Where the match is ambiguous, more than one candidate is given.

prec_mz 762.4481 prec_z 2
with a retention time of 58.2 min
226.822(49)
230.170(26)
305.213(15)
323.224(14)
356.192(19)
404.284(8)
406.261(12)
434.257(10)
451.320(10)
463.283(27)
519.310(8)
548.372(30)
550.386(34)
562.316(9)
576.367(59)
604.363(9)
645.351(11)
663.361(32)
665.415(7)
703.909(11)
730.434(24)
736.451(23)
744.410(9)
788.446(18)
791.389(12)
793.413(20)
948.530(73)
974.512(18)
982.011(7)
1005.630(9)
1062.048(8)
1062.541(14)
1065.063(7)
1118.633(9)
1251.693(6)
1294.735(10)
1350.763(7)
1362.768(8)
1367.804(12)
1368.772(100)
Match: [TMTpro]-TGIPDADK[TMTpro]V (0.99)
Modifications: a TMTpro tag on the N-terminus and a TMTpro tag on K8
Monoisotopic mass: 1522.8852 Da
Precursor mass error: -2.3 ppm
Matched intensity: 42%
Bonds covered: 7 of 8
Observed mass: 1522.882 Da
Specificity: one end was not made by the enzyme
Order not shown by the fragments: P4-D5
Marked peaks:
ion	m/z
intact tag	305.21
b1	406.26
b2	463.28
a3	548.37
y2	550.39
b3	576.37
y3	665.42
b8(2+)	703.91
y4	736.45
b5	788.45
y6	948.53
b7	974.51
y8	1118.63

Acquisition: Cleaved with trypsin. The experiment used Orbitrap Fusion Lumos as its mass spectrometer.